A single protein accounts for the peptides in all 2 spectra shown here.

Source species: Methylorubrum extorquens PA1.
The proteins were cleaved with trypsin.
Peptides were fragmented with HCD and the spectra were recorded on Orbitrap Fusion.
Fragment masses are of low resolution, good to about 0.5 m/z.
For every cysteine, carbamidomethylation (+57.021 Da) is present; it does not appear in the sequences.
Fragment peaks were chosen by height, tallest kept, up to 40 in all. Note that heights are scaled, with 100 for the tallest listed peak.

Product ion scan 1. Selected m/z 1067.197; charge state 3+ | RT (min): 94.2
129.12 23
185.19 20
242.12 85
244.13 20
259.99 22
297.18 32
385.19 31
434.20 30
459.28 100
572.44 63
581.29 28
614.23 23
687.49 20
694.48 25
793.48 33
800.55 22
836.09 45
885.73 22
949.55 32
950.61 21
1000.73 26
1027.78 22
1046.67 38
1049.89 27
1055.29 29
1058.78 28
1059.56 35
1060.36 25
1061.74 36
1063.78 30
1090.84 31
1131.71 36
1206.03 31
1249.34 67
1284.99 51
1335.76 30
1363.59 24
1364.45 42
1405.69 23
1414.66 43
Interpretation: LAGMTGTASTEADEFAEIYKLDVVDIPTNK, probability 99%
What each peak is:
| m/z | ion |
|---|---|
| 129.12 | y1-H2O |
| 185.19 | b2 |
| 242.12 | b3 |
| 244.13 | y2-NH3 |
| 459.28 | y4 |
| 572.44 | y5 |
| 614.23 | b7-H2O |
| 687.49 | y6 |
| 885.73 | y8 |
| 1000.73 | y9 |
| 1055.29 | y18++ |
| 1090.84 | y19++ |
| 1206.03 | y21++ |
| 1249.34 | y22++ |
| 1284.99 | y23++ |
| 1363.59 | y25++ |
| 1405.69 | y26-NH3++ or y26-H2O++ |
| 1414.66 | y26++ |

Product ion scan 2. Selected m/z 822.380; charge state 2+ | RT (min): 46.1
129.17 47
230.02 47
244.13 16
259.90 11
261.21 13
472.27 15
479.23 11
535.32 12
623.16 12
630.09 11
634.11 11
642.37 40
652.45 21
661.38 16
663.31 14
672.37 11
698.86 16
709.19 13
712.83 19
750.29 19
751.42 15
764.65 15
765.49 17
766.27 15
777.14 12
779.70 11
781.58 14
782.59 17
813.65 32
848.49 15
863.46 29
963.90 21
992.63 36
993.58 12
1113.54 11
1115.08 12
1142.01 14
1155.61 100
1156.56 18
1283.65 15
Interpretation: DNMKYELSQMTQR, probability 99%
What each peak is:
| m/z | ion |
|---|---|
| 230.02 | b2 |
| 472.27 | b4-NH3 |
| 535.32 | y4 |
| 642.37 | y10++ |
| 652.45 | b5 |
| 663.31 | y5 |
| 750.29 | y6 |
| 781.58 | b6 |
| 813.65 | p-H2O++ |
| 863.46 | y7 |
| 992.63 | y8 |
| 993.58 | y8 isotope |
| 1155.61 | y9 |
| 1156.56 | y9 isotope |
| 1283.65 | y10 |

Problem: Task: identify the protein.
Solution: Protein translocase subunit SecA (secA, B7KUB4).

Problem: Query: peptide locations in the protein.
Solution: DNMKYELSQMTQR (189-201), LAGMTGTASTEADEFAEIYKLDVVDIPTNK (374-403).

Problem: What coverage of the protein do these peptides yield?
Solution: Of 970 residues, they cover 43 (4%).